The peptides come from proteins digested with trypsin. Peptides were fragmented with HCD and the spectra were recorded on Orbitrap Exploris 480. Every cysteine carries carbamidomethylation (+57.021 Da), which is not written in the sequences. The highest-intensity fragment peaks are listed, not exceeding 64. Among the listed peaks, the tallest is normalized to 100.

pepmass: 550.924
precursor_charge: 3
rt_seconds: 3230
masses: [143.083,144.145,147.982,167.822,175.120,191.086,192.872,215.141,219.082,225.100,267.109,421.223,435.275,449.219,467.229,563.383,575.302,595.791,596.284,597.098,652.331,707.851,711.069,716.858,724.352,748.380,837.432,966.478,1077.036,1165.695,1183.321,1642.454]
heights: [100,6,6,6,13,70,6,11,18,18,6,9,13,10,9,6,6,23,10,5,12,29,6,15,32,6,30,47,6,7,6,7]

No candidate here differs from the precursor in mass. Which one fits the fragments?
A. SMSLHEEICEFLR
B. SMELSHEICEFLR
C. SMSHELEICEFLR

SMELSHEICEFLR, option B. How many b and y ions does each candidate match? 7 for A, 9 for B and 7 for C.

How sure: 99%
Matched peaks: {"175.120": "y1+", "191.086": "a2+", "219.082": "b2+", "225.100": "int. SH", "267.109": "int. HE", "435.275": "y3+", "467.229": "int. ELSH", "595.791": "y9++", "652.331": "y10++", "707.851": "y11-H2O++", "716.858": "y11++", "724.352": "y5+", "837.432": "y6+", "966.478": "y7+"}